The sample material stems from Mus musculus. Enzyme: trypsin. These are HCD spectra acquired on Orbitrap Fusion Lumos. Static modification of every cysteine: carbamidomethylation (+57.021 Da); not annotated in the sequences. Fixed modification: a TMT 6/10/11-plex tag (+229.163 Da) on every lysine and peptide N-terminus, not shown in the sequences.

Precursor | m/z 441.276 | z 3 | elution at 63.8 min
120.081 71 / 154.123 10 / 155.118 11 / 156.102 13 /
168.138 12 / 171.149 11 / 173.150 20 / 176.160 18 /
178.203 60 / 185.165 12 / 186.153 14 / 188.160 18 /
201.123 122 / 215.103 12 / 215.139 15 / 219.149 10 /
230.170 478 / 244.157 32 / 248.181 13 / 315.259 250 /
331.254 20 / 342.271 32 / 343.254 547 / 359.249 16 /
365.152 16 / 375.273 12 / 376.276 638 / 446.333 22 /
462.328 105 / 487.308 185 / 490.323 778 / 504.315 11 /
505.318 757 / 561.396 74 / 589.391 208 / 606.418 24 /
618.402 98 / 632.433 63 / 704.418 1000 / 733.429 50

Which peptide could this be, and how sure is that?
IFVDIEK
ID confidence: almost certain, 99%
Not ruled out: none

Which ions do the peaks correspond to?
immonium F	120.08
int. VD	215.10
intact tag	230.17
y2-H2O++	244.16
a1+	315.26
b1+	343.25
y1-NH3+	359.25
y1+	376.28
a2+	462.33
y2-H2O+	487.31
b2+	490.32
y2+	505.32
a3+	561.40
b3+	589.39
y3+	618.40
b4+	704.42
y4+	733.43

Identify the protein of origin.
Glycogen phosphorylase, liver form (Pygl, Q9ET01), residues 353 to 359.